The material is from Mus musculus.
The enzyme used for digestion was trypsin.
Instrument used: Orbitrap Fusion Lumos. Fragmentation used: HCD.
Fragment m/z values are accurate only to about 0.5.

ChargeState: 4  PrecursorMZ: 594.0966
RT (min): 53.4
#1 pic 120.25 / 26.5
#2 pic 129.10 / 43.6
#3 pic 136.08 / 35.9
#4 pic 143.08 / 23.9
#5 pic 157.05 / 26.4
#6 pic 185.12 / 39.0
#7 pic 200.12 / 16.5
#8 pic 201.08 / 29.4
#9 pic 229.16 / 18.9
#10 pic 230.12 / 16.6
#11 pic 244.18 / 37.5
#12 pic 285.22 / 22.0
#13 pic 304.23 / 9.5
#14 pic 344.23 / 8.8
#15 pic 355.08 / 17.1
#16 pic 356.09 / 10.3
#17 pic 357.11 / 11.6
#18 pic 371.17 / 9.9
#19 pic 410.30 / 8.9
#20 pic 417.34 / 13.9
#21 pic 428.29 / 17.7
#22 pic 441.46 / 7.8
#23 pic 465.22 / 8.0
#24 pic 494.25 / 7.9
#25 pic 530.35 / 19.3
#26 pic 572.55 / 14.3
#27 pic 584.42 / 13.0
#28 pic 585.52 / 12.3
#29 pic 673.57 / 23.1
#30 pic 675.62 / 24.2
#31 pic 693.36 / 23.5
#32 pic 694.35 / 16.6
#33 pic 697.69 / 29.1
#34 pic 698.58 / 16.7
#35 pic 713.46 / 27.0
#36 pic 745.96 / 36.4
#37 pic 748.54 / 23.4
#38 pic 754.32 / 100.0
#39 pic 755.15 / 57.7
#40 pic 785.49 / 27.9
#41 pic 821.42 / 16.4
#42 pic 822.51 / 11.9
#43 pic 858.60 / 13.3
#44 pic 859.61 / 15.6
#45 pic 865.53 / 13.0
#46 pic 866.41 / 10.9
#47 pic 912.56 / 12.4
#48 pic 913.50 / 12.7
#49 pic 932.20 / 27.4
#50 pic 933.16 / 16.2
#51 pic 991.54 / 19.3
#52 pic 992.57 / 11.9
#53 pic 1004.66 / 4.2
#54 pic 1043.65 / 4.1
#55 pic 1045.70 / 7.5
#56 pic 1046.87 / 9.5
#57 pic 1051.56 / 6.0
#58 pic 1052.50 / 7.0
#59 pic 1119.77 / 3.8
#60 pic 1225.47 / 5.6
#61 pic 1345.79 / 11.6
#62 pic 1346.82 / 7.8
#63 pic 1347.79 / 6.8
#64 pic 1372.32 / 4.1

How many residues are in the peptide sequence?
It contains 20 residues.

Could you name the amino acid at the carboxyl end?
R = arginine.

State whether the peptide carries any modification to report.
No modification to report.

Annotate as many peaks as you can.
y2 (304.23) | y3 (417.34) | y4 (530.35) | y5 (693.36) | y6 (821.42) | y8 (991.54) | y9 (1119.77) | y11 (1345.79) | y11^2 (673.57) | y14^2 (858.60) | y15^2 (932.20) | y17^2 (1045.70) | y17^3 (697.69) | y1-18 (157.05) | b5-17 (494.25) | b16-18^2 (913.50) | a2 (143.08) | y19^3 or b7-18 (754.32) | Imm-F (120.25) | Imm-Y (136.08) | y8+i (992.57) | y11+i (1346.82)

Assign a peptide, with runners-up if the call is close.
IGLNLFNKKPEKGIQYLIER
Confidence: high
Runners-up: none